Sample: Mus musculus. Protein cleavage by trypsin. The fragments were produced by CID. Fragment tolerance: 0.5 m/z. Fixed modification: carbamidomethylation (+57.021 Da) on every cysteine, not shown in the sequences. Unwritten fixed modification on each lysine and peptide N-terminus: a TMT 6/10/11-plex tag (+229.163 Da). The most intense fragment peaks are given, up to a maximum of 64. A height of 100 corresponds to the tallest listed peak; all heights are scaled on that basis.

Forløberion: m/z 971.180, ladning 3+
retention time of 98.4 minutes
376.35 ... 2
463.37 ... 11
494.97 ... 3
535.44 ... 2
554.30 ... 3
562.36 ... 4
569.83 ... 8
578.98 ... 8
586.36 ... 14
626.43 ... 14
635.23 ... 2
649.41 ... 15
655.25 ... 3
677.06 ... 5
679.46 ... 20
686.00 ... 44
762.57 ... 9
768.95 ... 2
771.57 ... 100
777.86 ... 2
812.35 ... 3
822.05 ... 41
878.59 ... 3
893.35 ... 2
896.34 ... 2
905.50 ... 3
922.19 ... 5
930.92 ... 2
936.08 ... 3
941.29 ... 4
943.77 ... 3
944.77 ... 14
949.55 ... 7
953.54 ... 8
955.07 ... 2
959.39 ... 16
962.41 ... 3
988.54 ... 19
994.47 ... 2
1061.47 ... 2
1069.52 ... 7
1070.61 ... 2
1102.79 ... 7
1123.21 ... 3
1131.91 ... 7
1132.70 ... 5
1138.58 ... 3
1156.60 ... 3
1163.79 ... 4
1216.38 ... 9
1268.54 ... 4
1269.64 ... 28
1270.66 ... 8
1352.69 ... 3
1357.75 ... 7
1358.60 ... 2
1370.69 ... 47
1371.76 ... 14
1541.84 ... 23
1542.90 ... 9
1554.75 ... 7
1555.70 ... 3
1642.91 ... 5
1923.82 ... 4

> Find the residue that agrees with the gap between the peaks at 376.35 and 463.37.
Subtraction gives 87.02, which matches the residue mass of serine (S) (87.03).

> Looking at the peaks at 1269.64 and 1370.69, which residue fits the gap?
The observed gap, 101.05, agrees with the residue mass of threonine (T), 101.05.

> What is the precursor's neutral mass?
Mass (neutral) 2910.518 Da, computed as (m/z − 1.00728) × 3.

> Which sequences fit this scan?
  EGGLPEEQSLTPSPSANPEISVSK: 99%

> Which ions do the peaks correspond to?
y1 376.35; y2 463.37; y3 562.36; y4 649.41; y5 762.57; y7 988.54; y7++ 494.97; y11 1357.75; y11++ 679.46; y13 1541.84; y13++ 771.57; y14 1642.91; y14++ 822.05; y15++ 878.59; y16++ 922.19; y20++ 1163.79; b4 586.36; b6 812.35; b8 1069.52; b9 1156.60; b10 1269.64; b11 1370.69; b11++ 686.00; b13 1554.75; b13++ 777.86; b16++ 905.50; b17 1923.82; b17++ 962.41; b9-H2O 1138.58; b10-H2O++ 626.43; b11-H2O 1352.69; b13-H2O++ 768.95; b17-H2O++ 953.54; b20-H2O++ 1123.21; b22-H2O++ 1216.38; b8 13C 1070.61; b10 13C 1270.66; y11 13C 1358.60; b11 13C 1371.76; y13 13C 1542.90; b13 13C 1555.70

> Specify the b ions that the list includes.
b4, b6, b8, b9, b10, b11, b13, b16 and b17.

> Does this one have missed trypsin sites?
It has none.

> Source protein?
LIM and calponin homology domains-containing protein 1 (Limch1, Q3UH68), residues 889 to 912.